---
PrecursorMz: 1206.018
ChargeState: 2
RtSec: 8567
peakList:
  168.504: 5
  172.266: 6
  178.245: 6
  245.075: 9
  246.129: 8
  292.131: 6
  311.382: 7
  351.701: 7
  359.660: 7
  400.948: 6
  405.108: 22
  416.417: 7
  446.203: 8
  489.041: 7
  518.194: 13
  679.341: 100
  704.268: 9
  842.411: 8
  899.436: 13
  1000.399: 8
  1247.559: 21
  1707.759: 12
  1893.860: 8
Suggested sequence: N[Deamidated]EC[Carbamidomethyl]LWTDMLSNFGYPGYQSK 90%
PTMs: deamidation on N1 and carbamidomethylation on C3; Chemical formula: C107H151N25O35S2; Calculated monoisotopic mass: 2410.0246 Da; Explained intensity: 76%; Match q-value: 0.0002; Species: Homo sapiens
Assigned peaks:
- b_2, 245.075
- int(YQ), 292.131
- b_3, 405.108
- int(PGYQ), 446.203
- b_4, 518.194
- y_6, 679.341
- b_5, 704.268
- y_7, 842.411
- y_8, 899.436
- y_11, 1247.559
- y_15, 1707.759
- y_16, 1893.860

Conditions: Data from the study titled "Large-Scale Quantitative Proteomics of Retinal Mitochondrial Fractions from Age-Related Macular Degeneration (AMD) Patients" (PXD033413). The sample is from Homo sapiens. Sample details: material: retinal pigment epithelium, organelle-enriched fraction; clinical group: early AMD (Minnesota Grading System stage 2). enzyme=trypsin. The mass spectrometer was Orbitrap Fusion Lumos.